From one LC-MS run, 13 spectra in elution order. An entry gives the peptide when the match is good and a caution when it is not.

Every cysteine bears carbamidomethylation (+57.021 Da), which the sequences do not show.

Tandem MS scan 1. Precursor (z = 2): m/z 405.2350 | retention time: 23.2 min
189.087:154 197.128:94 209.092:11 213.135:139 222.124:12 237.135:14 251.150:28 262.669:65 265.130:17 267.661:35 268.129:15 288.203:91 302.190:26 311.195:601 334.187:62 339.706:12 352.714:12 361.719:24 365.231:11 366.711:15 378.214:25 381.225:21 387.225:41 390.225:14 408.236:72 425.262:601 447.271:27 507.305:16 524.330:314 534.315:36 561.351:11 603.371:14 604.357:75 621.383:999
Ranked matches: unidentified

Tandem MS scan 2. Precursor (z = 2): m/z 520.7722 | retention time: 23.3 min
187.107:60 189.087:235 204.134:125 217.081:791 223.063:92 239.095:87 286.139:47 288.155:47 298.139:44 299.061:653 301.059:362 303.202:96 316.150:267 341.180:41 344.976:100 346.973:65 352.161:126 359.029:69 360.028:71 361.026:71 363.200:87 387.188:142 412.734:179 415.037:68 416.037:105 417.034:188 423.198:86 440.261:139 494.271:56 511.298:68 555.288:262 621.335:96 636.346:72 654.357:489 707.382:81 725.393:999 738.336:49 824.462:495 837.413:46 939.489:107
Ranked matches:
1) TDVAVDHVGK - 0.99
Chemical formula: C44H73N13O16
Backbone bonds with an ion: 8 of 9
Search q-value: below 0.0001
Species: Chaetomium thermophilum
Residues whose order the peaks leave open: G9-K10
Fragment assignments:
y_2-NH3: 187.107
a_2: 189.087
y_2: 204.134
b_2: 217.081
internal-DVA: 286.139
a_3: 288.155
b_3-H2O: 298.139
y_3: 303.202
b_3: 316.150
internal-VDH: 352.161
y_7(2+): 363.200
b_4: 387.188
y_8(2+): 412.734
internal-AVDH: 423.198
y_4: 440.261
y_5: 555.288
y_6-H2O: 636.346
y_6: 654.357
y_7-H2O: 707.382
y_7: 725.393
b_7: 738.336
y_8: 824.462
b_8: 837.413
y_9: 939.489

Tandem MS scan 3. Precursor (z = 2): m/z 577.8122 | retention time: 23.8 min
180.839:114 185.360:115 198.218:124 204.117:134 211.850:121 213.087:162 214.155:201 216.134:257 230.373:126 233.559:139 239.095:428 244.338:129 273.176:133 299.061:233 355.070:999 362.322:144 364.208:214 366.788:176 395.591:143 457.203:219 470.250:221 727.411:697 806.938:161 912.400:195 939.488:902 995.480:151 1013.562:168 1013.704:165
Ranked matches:
1) SKPDPSTLGPR - 0.60
Fragment assignments:
b_2: 216.134
y_7(2+): 364.208
y_9(2+): 470.250
y_7: 727.411
y_9: 939.488

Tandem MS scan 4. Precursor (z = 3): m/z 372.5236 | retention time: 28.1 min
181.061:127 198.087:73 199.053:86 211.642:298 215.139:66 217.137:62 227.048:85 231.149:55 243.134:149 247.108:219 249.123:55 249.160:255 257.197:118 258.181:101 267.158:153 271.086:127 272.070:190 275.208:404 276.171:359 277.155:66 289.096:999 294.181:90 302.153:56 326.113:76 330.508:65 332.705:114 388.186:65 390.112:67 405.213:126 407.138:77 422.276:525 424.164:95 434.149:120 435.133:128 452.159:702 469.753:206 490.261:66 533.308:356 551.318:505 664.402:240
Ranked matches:
1) CQYLEFKK - 0.99
Chemical formula: C51H78N12O14S
Backbone bonds with an ion: 5 of 7
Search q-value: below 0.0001
Species: Chaetomium thermophilum
Residues whose order the peaks leave open: C1-Q2
Fragment assignments:
y_3(2+): 211.642
internal-LE-CO: 215.139
internal-LE: 243.134
internal-YL-CO: 249.160
y_2-H2O: 257.197
y_2-NH3: 258.181
y_4-H2O(2+): 267.158
b_2-H2O: 271.086
b_2-NH3: 272.070
y_2: 275.208
internal-FK: 276.171
internal-YL: 277.155
b_2: 289.096
y_5(2+): 332.705
internal-QYL: 405.213
y_3: 422.276
a_3: 424.164
b_3-H2O: 434.149
b_3-NH3: 435.133
b_3: 452.159
y_7-NH3(2+): 469.753
y_4-H2O: 533.308
y_4: 551.318
y_5: 664.402

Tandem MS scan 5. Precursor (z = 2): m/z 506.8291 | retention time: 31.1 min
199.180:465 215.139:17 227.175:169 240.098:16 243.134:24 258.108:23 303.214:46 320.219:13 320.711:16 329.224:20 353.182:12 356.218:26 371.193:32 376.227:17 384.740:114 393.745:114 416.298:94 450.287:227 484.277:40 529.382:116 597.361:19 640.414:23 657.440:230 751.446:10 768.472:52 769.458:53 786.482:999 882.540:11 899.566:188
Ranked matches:
1) IIEQILKR - 0.99
Chemical formula: C46H85N13O12
Backbone bonds with an ion: 6 of 7
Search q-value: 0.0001
Species: Chaetomium thermophilum
Residues whose order the peaks leave open: K7-R8
Fragment assignments:
a_2: 199.180
internal-IE-CO: 215.139
b_2: 227.175
internal-EQ-H2O: 240.098
internal-IE: 243.134
internal-EQ: 258.108
y_2: 303.214
y_5-NH3(2+): 320.711
y_5(2+): 329.224
internal-IEQ-H2O: 353.182
b_3: 356.218
internal-IEQ: 371.193
y_6-H2O(2+): 384.740
y_6(2+): 393.745
y_3: 416.298
y_7(2+): 450.287
b_4: 484.277
y_4: 529.382
b_5: 597.361
y_5-NH3: 640.414
y_5: 657.440
y_6-H2O: 768.472
y_6-NH3: 769.458
y_6: 786.482
y_7-NH3: 882.540
y_7: 899.566

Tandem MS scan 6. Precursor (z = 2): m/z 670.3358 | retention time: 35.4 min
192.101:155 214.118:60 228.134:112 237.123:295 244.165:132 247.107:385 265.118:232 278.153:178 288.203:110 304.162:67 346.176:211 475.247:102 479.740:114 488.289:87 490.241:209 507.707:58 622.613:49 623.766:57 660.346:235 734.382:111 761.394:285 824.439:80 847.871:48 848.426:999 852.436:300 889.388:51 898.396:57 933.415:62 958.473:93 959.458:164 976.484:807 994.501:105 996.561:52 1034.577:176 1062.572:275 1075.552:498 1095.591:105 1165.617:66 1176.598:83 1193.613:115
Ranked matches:
1) YTVQSTGIWER - 0.99
Chemical formula: C60H90N16O19
Backbone bonds with an ion: 8 of 10
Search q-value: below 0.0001
Species: Chaetomium thermophilum
Residues whose order the peaks leave open: G7-I8, E10-R11
Fragment assignments:
internal-VQ: 228.134
a_2: 237.123
b_2-H2O: 247.107
b_2: 265.118
y_2: 304.162
b_3-H2O: 346.176
y_8-H2O(2+): 479.740
y_3: 490.241
y_5: 660.346
y_6: 761.394
y_7: 848.426
y_8-H2O: 958.473
y_8-NH3: 959.458
y_8: 976.484
y_9: 1075.552
y_10: 1176.598

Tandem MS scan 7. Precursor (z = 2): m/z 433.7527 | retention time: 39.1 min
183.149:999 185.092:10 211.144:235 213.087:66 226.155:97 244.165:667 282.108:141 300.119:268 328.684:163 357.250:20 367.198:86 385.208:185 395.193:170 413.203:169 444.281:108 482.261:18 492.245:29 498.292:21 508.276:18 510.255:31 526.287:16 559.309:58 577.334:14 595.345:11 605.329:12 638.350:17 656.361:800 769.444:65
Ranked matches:
1) LPPTVDPK - 0.90
Chemical formula: C40H67N9O12
Backbone bonds with an ion: 3 of 7
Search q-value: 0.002
Species: Chaetomium thermophilum
Residues whose order the peaks leave open: L1-P2, T4-D6, P7-K8
Fragment assignments:
a_2: 183.149
internal-DP-CO: 185.092
b_2: 211.144
internal-DP: 213.087
y_2-H2O: 226.155
y_2: 244.165
y_6(2+): 328.684
internal-PTVD: 413.203
internal-PPTVD: 510.255
y_5: 559.309
b_6-H2O: 605.329
y_6-H2O: 638.350
y_6: 656.361

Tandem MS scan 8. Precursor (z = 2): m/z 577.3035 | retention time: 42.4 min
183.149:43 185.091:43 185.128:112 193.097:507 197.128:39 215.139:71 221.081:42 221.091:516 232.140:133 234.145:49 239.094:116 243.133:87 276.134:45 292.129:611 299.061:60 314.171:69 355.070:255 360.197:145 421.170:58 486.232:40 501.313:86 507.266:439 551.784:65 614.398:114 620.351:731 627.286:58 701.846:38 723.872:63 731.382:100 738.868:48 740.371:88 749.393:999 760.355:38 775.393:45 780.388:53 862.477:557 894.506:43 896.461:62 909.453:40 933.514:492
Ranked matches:
1) GYALELFQGR - 0.99
Chemical formula: C53H80N14O15
Backbone bonds with an ion: 7 of 9
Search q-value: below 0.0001
Species: Chaetomium thermophilum
Residues whose order the peaks leave open: G1-Y2, G9-R10
Fragment assignments:
internal-AL: 185.128
a_2: 193.097
internal-LE-CO: 215.139
b_2: 221.091
y_2: 232.140
internal-LE: 243.133
internal-FQ: 276.134
b_3: 292.129
internal-ALE: 314.171
y_3: 360.197
y_4: 507.266
y_5: 620.351
y_6-H2O: 731.382
y_6: 749.393
y_7: 862.477
y_8: 933.514

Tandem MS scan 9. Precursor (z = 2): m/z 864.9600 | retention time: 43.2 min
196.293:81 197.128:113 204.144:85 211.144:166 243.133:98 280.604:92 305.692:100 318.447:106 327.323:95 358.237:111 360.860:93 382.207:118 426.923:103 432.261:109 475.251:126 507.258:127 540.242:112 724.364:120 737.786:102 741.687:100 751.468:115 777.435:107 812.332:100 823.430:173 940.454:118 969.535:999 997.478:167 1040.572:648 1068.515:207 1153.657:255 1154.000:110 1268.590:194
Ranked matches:
1) SSGSGSLLAPNGLLAAADK - 0.60
Fragment assignments:
internal-PNGL: 382.207
y_5: 475.251
y_10: 969.535
y_11: 1040.572
y_12: 1153.657
Apparently also in the isolation window: AAFGLAEAGFNTACISK (2+), giving y_4 507.258, y_8 940.454, y_9 997.478, y_10 1068.515, y_12 1268.590

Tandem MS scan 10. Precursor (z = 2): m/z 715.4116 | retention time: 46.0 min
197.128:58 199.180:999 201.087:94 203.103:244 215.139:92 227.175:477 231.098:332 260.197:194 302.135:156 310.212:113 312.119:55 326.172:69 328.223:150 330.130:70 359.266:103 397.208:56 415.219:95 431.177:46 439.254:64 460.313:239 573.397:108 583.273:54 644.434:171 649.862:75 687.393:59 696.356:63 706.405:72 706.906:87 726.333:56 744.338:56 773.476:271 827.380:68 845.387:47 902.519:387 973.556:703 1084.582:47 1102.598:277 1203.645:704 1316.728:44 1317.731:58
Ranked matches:
1) LLTEAEEALTVLK - 0.99
Chemical formula: C64H112N14O22
Backbone bonds with an ion: 11 of 12
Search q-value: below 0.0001
Species: Chaetomium thermophilum
Residues whose order the peaks leave open: L12-K13
Fragment assignments:
internal-LT-H2O: 197.128
a_2: 199.180
internal-EA: 201.087
internal-TE-CO: 203.103
internal-LT: 215.139
b_2: 227.175
internal-TE: 231.098
y_2: 260.197
internal-TEA: 302.135
b_3-H2O: 310.212
internal-EAE-H2O: 312.119
b_3: 328.223
internal-EAE: 330.130
y_3: 359.266
internal-LTEA: 415.219
internal-TEAE: 431.177
b_4-H2O: 439.254
y_4: 460.313
y_5: 573.397
y_6: 644.434
y_12-H2O(2+): 649.862
precursor-H2O(2+): 706.405
precursor-H2O(2+) 13C: 706.906
y_7: 773.476
y_8: 902.519
y_9: 973.556
y_10-H2O: 1084.582
y_10: 1102.598
y_11: 1203.645
y_12: 1316.728
y_12 13C: 1317.731

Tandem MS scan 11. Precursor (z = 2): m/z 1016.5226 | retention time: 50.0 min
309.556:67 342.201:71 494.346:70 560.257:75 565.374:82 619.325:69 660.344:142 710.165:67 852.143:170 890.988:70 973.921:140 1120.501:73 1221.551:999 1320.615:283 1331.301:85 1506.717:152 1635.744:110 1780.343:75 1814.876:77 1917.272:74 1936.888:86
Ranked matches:
1) LALVESVVPEGYDAWVER - 0.90
Chemical formula: C93H142N22O29
Backbone bonds with an ion: 4 of 17
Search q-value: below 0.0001
Species: Chaetomium thermophilum
Residues whose order the peaks leave open: L1-E5, S6-V7, P9-D13, A14-R18
Fragment assignments:
internal-LVE: 342.201
y_5: 660.344
y_10: 1221.551
y_11: 1320.615
y_13: 1506.717

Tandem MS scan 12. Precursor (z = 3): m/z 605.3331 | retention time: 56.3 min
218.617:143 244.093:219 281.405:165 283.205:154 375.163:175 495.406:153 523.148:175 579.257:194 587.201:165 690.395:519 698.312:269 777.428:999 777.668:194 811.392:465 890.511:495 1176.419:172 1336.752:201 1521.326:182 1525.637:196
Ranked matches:
1) DQANPTALLLSGTMLLR - 0.90
Chemical formula: C78H136N22O25S
Backbone bonds with an ion: 6 of 16
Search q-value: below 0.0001
Species: Chaetomium thermophilum
Residues whose order the peaks leave open: D1-Q2, A3-A7, G12-R17
Fragment assignments:
b_2: 244.093
y_6: 690.395
b_7: 698.312
y_7: 777.428
b_8: 811.392
y_8: 890.511

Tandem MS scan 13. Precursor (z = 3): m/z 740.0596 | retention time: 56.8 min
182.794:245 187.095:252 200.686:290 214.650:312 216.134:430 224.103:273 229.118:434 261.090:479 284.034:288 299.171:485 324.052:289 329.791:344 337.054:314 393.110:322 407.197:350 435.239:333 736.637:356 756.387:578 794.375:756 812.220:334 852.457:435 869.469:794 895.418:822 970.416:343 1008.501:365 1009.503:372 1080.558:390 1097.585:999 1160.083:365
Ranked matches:
1) QAVITNELVEIITGATASKEM - 0.90
Chemical formula: C95H164N24O34S
Backbone bonds with an ion: 8 of 20
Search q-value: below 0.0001
Species: Chaetomium thermophilum
Residues whose order the peaks leave open: Q1-V3, I4-E7, V9-E10, G14-S18, K19-M21
Fragment assignments:
internal-SK: 216.134
internal-VE: 229.118
y_2-H2O: 261.090
b_3: 299.171
y_3: 407.197
b_7: 756.387
y_8: 794.375
b_8: 869.469
y_9: 895.418
y_10: 1008.501
y_10 13C: 1009.503
b_10-NH3: 1080.558
b_10: 1097.585

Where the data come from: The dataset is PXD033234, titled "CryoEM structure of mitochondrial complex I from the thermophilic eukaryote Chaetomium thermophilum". Material from Thermochaetoides thermophila was analysed. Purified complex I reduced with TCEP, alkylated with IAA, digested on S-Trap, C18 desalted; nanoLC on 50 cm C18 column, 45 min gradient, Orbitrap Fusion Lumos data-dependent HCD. Recorded for this sample: material: purified mitochondrial complex I. Digested with trypsin. Fragmentation: HCD; instrument: Orbitrap Fusion Lumos.